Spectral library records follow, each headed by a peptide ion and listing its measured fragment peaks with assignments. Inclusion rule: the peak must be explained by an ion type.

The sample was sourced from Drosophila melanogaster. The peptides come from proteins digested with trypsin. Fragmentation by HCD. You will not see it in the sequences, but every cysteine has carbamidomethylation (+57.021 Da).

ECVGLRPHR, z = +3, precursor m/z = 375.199
102.056 / 86 a1
110.072 / 863 imm H
112.088 / 96 imm R-NH3
158.093 / 118 y1-NH3
175.120 / 1000 y1
272.071 / 242 b2-H2O
368.224 / 691 y6^2
409.231 / 174 y3
417.758 / 426 y7^2
Confidence: 0.99

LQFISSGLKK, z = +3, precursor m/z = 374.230
120.082 / 897 imm F
129.103 / 583 y1-H2O
130.087 / 145 y1-NH3
147.113 / 271 y1
173.129 / 59 int IS-CO
201.124 / 98 int IS
225.124 / 104 b2-NH3
233.166 / 495 int FI-CO
242.151 / 248 b2
261.161 / 81 int FI
275.209 / 154 y2
345.177 / 106 int ISSG
389.222 / 90 b3
445.316 / 111 y4
495.787 / 73 y9-NH3^2
532.348 / 176 y5
619.380 / 1000 y6
732.465 / 206 y7
Confidence: 0.99